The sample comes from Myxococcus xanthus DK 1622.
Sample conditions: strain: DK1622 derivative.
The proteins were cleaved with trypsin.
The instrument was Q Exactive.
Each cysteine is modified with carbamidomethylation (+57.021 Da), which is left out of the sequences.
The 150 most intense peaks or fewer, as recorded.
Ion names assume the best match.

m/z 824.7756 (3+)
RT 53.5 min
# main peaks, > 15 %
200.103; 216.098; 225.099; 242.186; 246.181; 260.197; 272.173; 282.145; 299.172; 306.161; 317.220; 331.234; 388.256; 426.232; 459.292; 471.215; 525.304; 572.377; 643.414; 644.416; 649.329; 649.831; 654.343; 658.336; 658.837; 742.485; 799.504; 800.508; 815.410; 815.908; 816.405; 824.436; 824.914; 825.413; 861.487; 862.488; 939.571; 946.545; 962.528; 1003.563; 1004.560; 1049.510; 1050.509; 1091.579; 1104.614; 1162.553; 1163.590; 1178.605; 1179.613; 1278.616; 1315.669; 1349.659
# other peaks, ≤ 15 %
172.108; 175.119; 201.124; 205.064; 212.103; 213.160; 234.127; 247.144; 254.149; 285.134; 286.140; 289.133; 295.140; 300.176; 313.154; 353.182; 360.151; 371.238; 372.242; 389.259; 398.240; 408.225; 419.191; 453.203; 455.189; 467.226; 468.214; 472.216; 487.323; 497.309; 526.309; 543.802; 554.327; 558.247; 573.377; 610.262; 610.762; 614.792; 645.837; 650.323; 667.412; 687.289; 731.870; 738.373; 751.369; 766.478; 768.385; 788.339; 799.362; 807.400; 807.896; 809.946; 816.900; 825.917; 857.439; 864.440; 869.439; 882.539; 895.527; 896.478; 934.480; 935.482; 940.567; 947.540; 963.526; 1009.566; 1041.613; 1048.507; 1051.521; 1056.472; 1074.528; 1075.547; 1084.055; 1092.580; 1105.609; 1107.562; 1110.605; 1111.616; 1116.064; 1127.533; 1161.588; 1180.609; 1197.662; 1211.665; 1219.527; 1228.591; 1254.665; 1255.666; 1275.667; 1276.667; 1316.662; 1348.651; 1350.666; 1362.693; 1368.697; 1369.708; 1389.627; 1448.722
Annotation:
  246.181 y2 +VK
  317.220 y3 +A
  388.256 y4 +A
  459.292 y5 +A
  572.377 y6 +L
  643.414 y7 +A
  742.485 y8 +V
  799.504 y9 +G
  946.545 y10 +M[Oxidation]
  1003.563 y11 +G
  1104.614 y12 +T
  1275.667 y14 +GN
  1362.693 y15 +S
  1116.064 y24^2
  242.186 b2 +LK
  554.327 b6
  667.412 b7 +I
  766.478 b8 +V
  895.527 b9 +E
  1009.566 b10 +N
  1110.605 b11 +T
  1197.662 b12 +S
  1254.665 b13 +G
  1368.697 b14 +N
  1163.590 b25^2
  882.539 y10-64
  543.802 y12-18^2
  1107.562 y24-17^2
  212.103 internal PGG
  216.098 internal GGT
  360.151 internal NTSG
  426.232 internal PGGTI
  525.304 internal PGGTIV
  389.259 y4 iso1
  526.309 internal PGGTIV iso1
  573.377 y6 iso1
  644.416 y7 iso1
  800.508 y9 iso1
  947.540 y10 iso1
  1004.560 y11 iso1
  1105.609 y12 iso1
  1111.616 b11 iso1
  1255.666 b13 iso1
  1276.667 y14 iso1
  1369.708 b14 iso1
Interpretation: LKPGGTIVENTSGNTGM[Oxidation]GVALAAAVK (very strong)
Modified residues: oxidation on M17 | Chemical formula: C105H182N30O36S | Monoisotopic mass: 2471.3054 Da | Backbone bonds with an ion: 21 of 25 | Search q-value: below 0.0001 | Organism: Myxococcus xanthus | Measured neutral mass: 2471.305 Da